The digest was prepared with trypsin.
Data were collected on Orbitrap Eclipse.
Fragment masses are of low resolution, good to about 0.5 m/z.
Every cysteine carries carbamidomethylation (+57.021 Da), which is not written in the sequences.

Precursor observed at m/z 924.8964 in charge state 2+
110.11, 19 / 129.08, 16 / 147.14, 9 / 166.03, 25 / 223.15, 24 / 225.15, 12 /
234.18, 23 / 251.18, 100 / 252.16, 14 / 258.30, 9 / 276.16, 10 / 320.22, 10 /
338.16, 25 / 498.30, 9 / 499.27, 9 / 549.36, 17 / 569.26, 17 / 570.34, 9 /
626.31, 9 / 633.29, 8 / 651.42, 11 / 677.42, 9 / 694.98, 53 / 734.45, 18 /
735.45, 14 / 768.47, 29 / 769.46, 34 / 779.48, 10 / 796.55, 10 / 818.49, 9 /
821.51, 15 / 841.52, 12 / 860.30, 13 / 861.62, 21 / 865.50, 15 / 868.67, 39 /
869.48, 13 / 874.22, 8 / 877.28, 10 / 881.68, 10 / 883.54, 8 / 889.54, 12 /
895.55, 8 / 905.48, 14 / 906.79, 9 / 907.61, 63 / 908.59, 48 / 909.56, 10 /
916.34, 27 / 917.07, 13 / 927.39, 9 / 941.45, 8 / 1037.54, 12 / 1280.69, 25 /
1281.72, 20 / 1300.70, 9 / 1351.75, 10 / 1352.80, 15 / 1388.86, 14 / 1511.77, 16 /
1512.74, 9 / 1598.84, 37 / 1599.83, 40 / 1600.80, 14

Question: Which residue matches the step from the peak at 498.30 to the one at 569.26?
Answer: Delta = 70.96; match: alanine (A) (residue mass 71.04).

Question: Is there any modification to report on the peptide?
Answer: No, nothing to report.

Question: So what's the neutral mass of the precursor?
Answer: The value is 1847.778 Da, the product of (m/z − 1.00728) and 2.

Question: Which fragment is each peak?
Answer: 110.11 (imm. H) | 129.08 (y1-H2O+) | 147.14 (y1+) | 223.15 (a2+) | 251.18 (b2+) | 258.30 (y2-H2O+) | 276.16 (y2+) | 320.22 (b3-H2O+) | 338.16 (b3+) | 498.30 (b4+) | 549.36 (y4+) | 569.26 (b5+) | 626.31 (b6+) | 677.42 (y5+) | 734.45 (y6+) | 821.51 (y7+) | 868.67 (y16++) | 916.34 (precursor-H2O++) | 941.45 (b9+) | 1037.54 (y9+) | 1280.69 (y12+) | 1281.72 (y12+ iso1) | 1300.70 (b13+) | 1351.75 (y13+) | 1511.77 (y14+) | 1512.74 (y14+ iso1) | 1598.84 (y15+) | 1599.83 (y15+ iso1)

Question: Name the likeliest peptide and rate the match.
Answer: LHSCAGGEESSGQCLEK
How sure: 0.99
Competing matches: none in contention

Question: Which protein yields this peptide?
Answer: Amino acid transporter 6-1 (ApiAT6-1, A0A125YQS6), residues 15 to 31.

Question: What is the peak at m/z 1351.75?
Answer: The signal at m/z 1351.75 is annotated y13+: the last 13 residues (AGGEESSGQCLEK), charge 1+.

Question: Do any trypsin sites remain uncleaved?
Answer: None.